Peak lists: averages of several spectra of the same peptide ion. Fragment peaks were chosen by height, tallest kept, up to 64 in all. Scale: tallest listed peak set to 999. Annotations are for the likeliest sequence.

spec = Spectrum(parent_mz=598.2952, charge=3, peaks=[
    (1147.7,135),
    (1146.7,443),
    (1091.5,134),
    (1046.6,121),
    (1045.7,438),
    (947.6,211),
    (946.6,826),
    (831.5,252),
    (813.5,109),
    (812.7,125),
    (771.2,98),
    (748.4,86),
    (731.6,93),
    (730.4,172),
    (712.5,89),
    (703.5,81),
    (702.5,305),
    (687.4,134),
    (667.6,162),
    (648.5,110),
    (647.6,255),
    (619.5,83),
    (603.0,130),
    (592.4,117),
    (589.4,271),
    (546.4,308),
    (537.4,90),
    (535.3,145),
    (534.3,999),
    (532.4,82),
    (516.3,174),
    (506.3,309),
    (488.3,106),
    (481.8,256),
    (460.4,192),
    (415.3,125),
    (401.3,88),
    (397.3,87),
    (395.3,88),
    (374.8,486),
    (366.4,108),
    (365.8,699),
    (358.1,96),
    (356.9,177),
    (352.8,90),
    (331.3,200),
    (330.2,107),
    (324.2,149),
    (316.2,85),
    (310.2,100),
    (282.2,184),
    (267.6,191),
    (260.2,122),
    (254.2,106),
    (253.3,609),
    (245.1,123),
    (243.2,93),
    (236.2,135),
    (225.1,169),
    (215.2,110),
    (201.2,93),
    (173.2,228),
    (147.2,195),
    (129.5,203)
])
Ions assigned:
147.2,y1
225.1,a2
253.3,b2
260.2,y2
267.6,b5++
324.2,b6++
331.3,y3
374.8,b7++
397.3,b4
415.3,b8-H2O++
460.4,y4
481.8,b9++
516.3,b5-H2O
534.3,b5
535.3,b5 13C
537.4,b10-H2O++
546.4,b10++
589.4,y5
592.4,precursor-H2O+++
603.0,b11++
667.6,b12++
702.5,y6
703.5,y6 13C
730.4,b7-H2O
731.6,b7-H2O 13C
748.4,b7
771.2,y14++
831.5,y7
946.6,y8
947.6,y8 13C
1045.7,y9
1046.6,y9 13C
1091.5,b10
1146.7,y10
1147.7,y10 13C
Assignment: DHSGHITVDELEEALK
Reliability: confident
Calculated mass: 1791.8639 Da; Bonds covered: 13 of 15; Residues whose order the peaks leave open: D1-H2, S3-G4

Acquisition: The analysed material came from Zea mays. MS2 fragmentation method: HCD. MS2 resolution: low (0.5 m/z tolerance).